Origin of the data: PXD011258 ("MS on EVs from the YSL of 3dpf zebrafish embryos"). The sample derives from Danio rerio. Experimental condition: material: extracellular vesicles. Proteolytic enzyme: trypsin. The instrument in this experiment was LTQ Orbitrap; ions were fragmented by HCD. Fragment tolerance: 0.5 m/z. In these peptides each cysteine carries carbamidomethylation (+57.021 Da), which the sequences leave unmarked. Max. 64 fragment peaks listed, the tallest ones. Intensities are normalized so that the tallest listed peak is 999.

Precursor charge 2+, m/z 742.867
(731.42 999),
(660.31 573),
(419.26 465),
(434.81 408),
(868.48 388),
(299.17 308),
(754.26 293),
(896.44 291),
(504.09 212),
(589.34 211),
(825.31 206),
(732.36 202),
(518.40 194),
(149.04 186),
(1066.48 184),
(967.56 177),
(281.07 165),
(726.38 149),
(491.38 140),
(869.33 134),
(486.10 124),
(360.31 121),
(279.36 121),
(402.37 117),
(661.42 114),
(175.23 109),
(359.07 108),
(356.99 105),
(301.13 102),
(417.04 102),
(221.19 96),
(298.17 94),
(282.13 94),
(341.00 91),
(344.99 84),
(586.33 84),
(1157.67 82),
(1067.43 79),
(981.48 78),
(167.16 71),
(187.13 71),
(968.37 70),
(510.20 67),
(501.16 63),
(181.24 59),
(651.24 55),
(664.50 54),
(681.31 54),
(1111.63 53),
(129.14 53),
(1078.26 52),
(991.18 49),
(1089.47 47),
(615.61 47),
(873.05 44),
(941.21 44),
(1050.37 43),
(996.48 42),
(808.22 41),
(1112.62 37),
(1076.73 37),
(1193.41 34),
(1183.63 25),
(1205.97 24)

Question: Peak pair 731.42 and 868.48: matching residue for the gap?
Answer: Gap 137.06: histidine (H), residue mass 137.06.

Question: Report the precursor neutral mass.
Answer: That works out to 1483.719 Da: (m/z − 1.00728) × 2.

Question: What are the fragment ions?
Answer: {"y1 +R": 175.23, "y6": 754.26, "y7 +A": 825.31, "b6": 660.31, "b7 +A": 731.42, "b8 +H": 868.48, "b8++": 434.81, "y7-NH3": 808.22, "b5-H2O": 486.10, "y8++ or b9++": 491.38, "b5 or y4": 504.09, "b6 iso1": 661.42, "b7 iso1": 732.36, "b8 iso1": 869.33}

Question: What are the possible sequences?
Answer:
#1 [+42.0106]-MGTGDRAHLESLR, probability 0.99

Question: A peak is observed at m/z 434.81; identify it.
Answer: m/z 434.81 is b8++: the first 8 residues (MGTGDRAH), charge 2+.

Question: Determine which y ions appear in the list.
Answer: y1, y6 and y7.